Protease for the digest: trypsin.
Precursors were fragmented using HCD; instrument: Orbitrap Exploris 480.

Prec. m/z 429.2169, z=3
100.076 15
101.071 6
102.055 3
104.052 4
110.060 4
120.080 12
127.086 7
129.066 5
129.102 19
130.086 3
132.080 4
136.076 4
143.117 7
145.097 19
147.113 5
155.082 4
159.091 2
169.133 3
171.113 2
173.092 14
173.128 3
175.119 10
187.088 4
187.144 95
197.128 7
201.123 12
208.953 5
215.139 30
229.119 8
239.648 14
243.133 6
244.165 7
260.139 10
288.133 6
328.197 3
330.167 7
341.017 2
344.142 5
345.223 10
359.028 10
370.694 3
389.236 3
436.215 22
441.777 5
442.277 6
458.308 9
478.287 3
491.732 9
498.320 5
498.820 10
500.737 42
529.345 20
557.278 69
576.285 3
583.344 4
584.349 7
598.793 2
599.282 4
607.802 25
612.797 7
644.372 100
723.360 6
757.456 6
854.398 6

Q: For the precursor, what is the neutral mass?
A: Subtract 1.00728 from the m/z and multiply the result by 3: 1284.629 Da.

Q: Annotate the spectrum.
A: {"102.055": "imm(E)", "104.052": "imm(M)", "120.080": "imm(F)", "145.097": "a2", "155.082": "b2-18", "173.092": "b2", "175.119": "y1", "239.648": "y3(2+)", "370.694": "y5(2+)", "436.215": "y6(2+)", "478.287": "y3", "491.732": "y7-18(2+)", "500.737": "y7(2+)", "557.278": "y8(2+)", "576.285": "y4-17", "598.793": "y9-18(2+)", "607.802": "y9(2+)", "723.360": "y5-17", "854.398": "y6-17"}

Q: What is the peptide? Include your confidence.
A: {"ATLEMFDRFR": "confident"}
Probably mixed in: TLDALGLR (2+, m/z 429.76): b2 215.139, b3 330.167, y3 345.223, y4 458.308, y5 529.345, y6 644.372, y7 757.456